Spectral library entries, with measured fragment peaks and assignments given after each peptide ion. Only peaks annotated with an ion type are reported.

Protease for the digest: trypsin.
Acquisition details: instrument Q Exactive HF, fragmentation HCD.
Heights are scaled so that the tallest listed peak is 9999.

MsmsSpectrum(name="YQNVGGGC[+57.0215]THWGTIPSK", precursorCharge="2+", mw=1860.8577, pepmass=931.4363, peaks=[(129.102, 891, "y1-H2O"), (130.087, 420, "y1-NH3"), (136.076, 5893, "Y immonium"), (147.113, 1609, "y1"), (157.098, 337, "internal VG"), (185.092, 584, "internal PS"), (186.124, 962, "internal NV-CO"), (214.119, 528, "internal NV"), (216.135, 399, "y2-H2O"), (234.145, 1996, "y2"), (243.109, 580, "internal QN"), (264.134, 246, "a2"), (275.102, 1116, "b2-NH3"), (292.129, 6489, "b2"), (313.186, 864, "y3-H2O"), (331.197, 9999, "y3"), (389.144, 692, "b3-NH3"), (406.171, 3645, "b3"), (444.284, 640, "y4"), (477.246, 664, "a4"), (505.240, 630, "b4"), (602.352, 933, "y6"), (679.316, 325, "y13²⁺"), (785.871, 407, "y15²⁺"), (788.434, 1034, "y7"), (841.399, 251, "y16-NH3²⁺"), (925.486, 381, "y8"), (1074.428, 253, "b10"), (1300.586, 398, "y12"), (1357.631, 1752, "y13"), (1400.578, 301, "b13-H2O"), (1456.686, 285, "y14"), (1513.657, 237, "b14-H2O"), (1514.649, 308, "b14-NH3"), (1531.663, 365, "b14"), (1570.732, 329, "y15")])
Posterior probability: 99%

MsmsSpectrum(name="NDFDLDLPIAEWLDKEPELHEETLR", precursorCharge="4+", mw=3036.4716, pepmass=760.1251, peaks=[(110.072, 2856, "H immonium"), (120.081, 9403, "F immonium"), (159.092, 2085, "W immonium"), (175.119, 2246, "y1"), (183.149, 5961, "internal LP-CO"), (201.123, 6293, "internal DL-CO"), (202.082, 5292, "a2"), (211.144, 3427, "internal LP"), (213.050, 1040, "b2-NH3"), (227.102, 1306, "internal EP"), (229.118, 5268, "internal DL"), (230.077, 9999, "b2"), (235.107, 2761, "internal DF-CO"), (263.102, 3239, "internal DF"), (282.181, 2110, "internal PIA"), (344.145, 5922, "internal DLD"), (360.117, 1521, "b3-NH3"), (377.144, 2541, "b3"), (378.128, 1597, "internal DFD"), (387.166, 1131, "internal AEW"), (389.250, 1067, "y3"), (392.701, 2226, "y6²⁺"), (411.223, 2885, "internal PIAE"), (449.243, 1055, "y7²⁺"), (475.144, 1054, "b4-NH3"), (491.211, 2198, "internal DFDL"), (492.172, 1058, "b4"), (518.293, 1510, "y4"), (562.293, 3527, "y9²⁺"), (597.299, 1218, "internal PIAEW"), (647.337, 2741, "y5"), (690.861, 1532, "y11²⁺"), (735.712, 4057, "y18³⁺"), (748.374, 1694, "y12²⁺"), (784.391, 2629, "y6"), (804.916, 1838, "y13²⁺"), (897.477, 1338, "y7"), (897.948, 2453, "y14²⁺"), (997.996, 3208, "y16²⁺"), (998.489, 4611, "y16²⁺ iso1"), (1054.544, 1295, "y17²⁺"), (1103.064, 5903, "y18²⁺"), (1123.573, 7358, "y9"), (1252.620, 2098, "y10")])
Posterior probability: 99%